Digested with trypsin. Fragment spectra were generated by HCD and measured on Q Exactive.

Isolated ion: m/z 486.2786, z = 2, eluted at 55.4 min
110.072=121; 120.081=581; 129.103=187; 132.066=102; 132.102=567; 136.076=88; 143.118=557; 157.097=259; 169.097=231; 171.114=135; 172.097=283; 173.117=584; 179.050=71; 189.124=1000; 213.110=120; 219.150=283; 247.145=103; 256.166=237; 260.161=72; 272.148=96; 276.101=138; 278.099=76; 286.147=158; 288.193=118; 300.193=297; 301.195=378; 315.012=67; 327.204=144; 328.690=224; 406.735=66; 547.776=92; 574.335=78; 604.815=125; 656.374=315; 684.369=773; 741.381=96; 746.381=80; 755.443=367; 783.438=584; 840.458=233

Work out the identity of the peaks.
* 132.102 = y1
* 189.124 = y2
* 288.193 = y3
* 286.147 = b5++
* 684.369 = b6
* 783.438 = b7
* 840.458 = b8
* 171.114 = y2-H2O
* 656.374 = a6
* 755.443 = a7

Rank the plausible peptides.
TERSPIVGL
Confidence: 0.98
Competing matches: none in contention

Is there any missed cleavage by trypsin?
1: after R3.